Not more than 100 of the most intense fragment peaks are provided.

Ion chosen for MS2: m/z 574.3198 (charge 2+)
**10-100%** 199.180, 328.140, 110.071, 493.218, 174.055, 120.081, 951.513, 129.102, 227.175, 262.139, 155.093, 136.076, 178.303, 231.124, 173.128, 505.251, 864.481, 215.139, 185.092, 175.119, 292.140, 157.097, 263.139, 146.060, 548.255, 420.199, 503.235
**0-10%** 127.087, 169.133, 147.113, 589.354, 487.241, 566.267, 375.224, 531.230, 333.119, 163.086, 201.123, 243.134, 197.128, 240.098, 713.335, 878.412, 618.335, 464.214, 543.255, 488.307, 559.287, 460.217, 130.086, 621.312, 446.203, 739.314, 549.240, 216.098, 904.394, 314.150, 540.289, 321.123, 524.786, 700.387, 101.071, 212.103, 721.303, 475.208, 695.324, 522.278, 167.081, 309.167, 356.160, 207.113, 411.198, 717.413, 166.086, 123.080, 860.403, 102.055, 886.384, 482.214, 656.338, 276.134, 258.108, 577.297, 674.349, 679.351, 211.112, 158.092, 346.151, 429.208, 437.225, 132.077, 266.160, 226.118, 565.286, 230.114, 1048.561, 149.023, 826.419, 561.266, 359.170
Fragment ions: 147.113 = y1 | 262.139 = y2 | 375.224 = y3 | 488.307 = y4 | 589.354 = y5 | 717.413 = y6 | 864.481 = y7 | 951.513 = y8 | 1048.561 = y9 | 524.786 = y9²⁺ | 197.128 = b2 | 559.287 = b5 | 129.102 = y1-H2O | 130.086 = y1-NH3 | 700.387 = y6-NH3 | 169.133 = a2 | 101.071 = imm. Q | 120.081 = imm. F
Best hit: VPSFQTLIDK [0.99]
Molecular formula: C53H86N12O16
Calculated monoisotopic mass: 1146.6285 Da
Precursor mass error: -3.0 ppm
Explained intensity: 19%
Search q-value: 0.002
Measured neutral mass: 1146.625 Da
Residues whose order the peaks leave open: none

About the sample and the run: Taxonomy: Scylla paramamosain. Gill proteins extracted with 8 M urea and sonication, cleaned up, separated by SDS-PAGE in five fractions, in-gel trypsin digestion, fractions pooled; C18 nanoLC with 194 min gradient on Orbitrap Fusion Lumos, DDA HCD; MaxQuant LFQ. Protease: trypsin. Acquired on Orbitrap Fusion Lumos with HCD.